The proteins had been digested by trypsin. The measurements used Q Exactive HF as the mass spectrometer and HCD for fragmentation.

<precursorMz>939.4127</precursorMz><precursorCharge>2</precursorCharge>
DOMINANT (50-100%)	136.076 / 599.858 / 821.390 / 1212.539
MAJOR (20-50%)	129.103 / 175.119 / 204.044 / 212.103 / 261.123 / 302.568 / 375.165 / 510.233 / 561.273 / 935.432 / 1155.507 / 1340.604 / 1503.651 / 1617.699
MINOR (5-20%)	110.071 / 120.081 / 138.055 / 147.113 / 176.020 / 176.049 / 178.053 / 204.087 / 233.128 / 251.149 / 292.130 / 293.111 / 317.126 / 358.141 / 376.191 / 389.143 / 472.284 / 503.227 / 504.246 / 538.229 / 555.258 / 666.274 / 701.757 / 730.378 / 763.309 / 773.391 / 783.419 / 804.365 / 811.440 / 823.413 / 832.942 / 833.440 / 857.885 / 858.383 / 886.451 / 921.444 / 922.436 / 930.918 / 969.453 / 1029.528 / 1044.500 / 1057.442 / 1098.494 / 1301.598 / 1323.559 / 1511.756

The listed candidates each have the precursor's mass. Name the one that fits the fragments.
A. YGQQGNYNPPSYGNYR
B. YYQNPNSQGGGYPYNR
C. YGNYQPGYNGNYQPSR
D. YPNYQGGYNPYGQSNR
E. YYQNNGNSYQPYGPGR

Result: D, YPNYQGGYNPYGQSNR.

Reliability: 0.99
Peak assignments: 136.076 imm(Y) | 175.119 y(1) | 212.103 internal PN | 233.128 a(2) | 261.123 b(2) | 292.130 internal YQ | 358.141 b(3)-NH3 | 375.165 b(3) | 376.191 y(3) | 503.227 internal PNYQ | 504.246 y(4) | 510.233 a(4) | 538.229 b(4) | 561.273 y(5) | 763.309 b(7)-NH3 | 804.365 y(7)-NH3 | 821.390 y(7) | 857.885 y(15)++ | 858.383 y(15)++ isotope | 935.432 y(8) | 1057.442 b(9) | 1098.494 y(9) | 1155.507 y(10) | 1212.539 y(11) | 1323.559 y(12)-NH3 | 1340.604 y(12) | 1503.651 y(13) | 1617.699 y(14)